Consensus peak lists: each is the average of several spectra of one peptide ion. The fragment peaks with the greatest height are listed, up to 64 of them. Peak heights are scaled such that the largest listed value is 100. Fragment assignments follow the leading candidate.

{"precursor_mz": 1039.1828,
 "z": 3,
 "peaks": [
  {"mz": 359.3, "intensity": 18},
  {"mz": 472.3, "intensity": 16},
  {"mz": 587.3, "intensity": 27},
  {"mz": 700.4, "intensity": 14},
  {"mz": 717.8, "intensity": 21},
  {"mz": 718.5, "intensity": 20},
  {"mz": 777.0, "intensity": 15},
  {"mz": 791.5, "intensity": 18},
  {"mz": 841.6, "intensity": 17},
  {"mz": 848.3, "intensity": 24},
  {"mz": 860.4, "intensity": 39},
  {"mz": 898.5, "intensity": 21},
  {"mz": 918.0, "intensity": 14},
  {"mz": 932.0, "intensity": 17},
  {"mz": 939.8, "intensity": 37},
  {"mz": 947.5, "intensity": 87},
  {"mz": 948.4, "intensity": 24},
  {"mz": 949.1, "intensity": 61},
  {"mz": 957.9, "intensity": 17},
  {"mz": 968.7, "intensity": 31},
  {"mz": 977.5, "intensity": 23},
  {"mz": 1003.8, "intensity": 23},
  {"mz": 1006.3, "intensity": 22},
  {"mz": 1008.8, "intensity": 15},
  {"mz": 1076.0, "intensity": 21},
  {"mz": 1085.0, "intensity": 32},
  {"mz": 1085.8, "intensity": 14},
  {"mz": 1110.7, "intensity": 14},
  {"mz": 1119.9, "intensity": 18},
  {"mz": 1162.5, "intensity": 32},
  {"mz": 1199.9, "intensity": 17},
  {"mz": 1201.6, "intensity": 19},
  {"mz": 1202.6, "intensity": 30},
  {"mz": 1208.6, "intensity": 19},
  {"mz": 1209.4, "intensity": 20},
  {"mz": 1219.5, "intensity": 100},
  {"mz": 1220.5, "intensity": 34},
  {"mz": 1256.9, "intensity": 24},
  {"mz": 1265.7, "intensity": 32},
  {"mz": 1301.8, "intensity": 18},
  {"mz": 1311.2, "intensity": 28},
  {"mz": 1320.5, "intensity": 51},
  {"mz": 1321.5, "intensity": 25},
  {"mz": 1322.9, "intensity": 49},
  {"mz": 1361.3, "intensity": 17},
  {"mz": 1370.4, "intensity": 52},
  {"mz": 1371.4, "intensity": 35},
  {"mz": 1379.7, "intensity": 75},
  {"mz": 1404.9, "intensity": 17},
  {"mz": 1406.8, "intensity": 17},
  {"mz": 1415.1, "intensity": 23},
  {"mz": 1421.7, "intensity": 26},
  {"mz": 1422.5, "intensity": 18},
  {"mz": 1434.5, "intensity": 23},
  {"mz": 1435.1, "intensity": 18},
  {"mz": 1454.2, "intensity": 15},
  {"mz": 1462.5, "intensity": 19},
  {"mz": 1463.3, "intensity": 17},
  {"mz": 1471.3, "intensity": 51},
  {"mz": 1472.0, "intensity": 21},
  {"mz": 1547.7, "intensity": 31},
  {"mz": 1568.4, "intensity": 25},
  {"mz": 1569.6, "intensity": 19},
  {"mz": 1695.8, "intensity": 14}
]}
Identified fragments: y3 (359.3), y4 (472.3), y5 (587.3), y6 (700.4), y7 (860.4), y8 (947.5), y10 (1162.5), y11 (1219.5), y12 (1320.5), y13 (1421.7), y15++ (841.6), b12 (1434.5), b12++ (717.8), b13 (1547.7), b14++ (848.3), b15++ (898.5), b16++ (949.1), b17++ (977.5), b19++ (1085.0), b21++ (1208.6), b23++ (1322.9), b25++ (1415.1), b26++ (1471.3), y11-H2O (1201.6), b16-H2O++ (939.8), b19-H2O++ (1076.0), y8 M+1 (948.4), y11 M+1 (1220.5), y13 M+1 (1422.5)
Match: IIHNPPYEGWNIIM(ox)TTGNTSC(cam)LDIALR (prob. 99%)
Chemical formula: C137H215N37O42S2; Monoisotopic mass: 3114.5267 Da; Explained intensity: 55%; Cleavages seen: 14 of 26; Source protein: Aromatic amino acid aminotransferase C56E4.03 (SPAC56E4.03, O14192); Protein positions: 118-144; Order not shown by the fragments: I1-I12, N18-T19

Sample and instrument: Origin (species): Schizosaccharomyces pombe. MS/MS fragmentation: CID. MS2 resolution: low (0.5 m/z tolerance).